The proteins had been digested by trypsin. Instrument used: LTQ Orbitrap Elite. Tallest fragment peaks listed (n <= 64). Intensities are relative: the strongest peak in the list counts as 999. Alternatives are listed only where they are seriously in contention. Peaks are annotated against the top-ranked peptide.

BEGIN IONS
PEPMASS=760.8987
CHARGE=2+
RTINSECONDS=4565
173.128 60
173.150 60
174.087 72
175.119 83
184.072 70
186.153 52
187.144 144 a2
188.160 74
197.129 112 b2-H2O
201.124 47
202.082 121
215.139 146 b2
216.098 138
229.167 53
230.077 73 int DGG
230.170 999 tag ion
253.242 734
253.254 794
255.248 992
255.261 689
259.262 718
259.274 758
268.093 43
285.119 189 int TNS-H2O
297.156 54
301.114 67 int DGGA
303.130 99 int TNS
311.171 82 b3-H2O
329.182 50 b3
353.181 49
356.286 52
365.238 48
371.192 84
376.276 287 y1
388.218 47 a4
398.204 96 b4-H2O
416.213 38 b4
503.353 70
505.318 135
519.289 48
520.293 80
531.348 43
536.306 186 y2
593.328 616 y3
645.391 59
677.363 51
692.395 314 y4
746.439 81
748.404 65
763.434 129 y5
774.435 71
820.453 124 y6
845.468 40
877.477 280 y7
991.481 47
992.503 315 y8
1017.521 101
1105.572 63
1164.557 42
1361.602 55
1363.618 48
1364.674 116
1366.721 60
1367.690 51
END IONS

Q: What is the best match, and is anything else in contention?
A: ITNSLDGGAVGC[+57.0215]K[+229.1629] 99%

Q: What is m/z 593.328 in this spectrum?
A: The annotation at m/z 593.328 is y3, which stands for the last 3 residues (GCK), charge 1+.